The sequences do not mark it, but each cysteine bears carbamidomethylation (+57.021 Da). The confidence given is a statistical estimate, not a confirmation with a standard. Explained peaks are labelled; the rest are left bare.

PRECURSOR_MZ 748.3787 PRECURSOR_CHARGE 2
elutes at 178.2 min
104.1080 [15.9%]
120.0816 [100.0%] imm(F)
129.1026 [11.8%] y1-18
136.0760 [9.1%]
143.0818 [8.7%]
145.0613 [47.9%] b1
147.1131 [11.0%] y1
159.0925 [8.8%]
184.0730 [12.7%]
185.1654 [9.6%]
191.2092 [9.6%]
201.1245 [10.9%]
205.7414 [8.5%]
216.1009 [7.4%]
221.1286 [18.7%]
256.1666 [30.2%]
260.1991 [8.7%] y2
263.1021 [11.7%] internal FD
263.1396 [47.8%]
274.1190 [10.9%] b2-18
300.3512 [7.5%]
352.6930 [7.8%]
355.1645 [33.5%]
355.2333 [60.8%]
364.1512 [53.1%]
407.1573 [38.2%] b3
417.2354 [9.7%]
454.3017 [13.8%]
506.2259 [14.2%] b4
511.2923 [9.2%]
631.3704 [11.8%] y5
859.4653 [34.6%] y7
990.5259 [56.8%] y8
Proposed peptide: (carb)-TFDVMDIIEELK [0.90]
Calculated monoisotopic mass: 1494.7276 Da; Precursor error: +10.2 ppm; Intensity explained: 48%; Bond coverage: 7 of 11; Observed mass: 1494.743 Da

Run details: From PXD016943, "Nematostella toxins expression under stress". Sample source (organism): Nematostella vectensis. The proteins underwent trypsin digestion. Fragmentation by HCD; spectra measured on Q Exactive.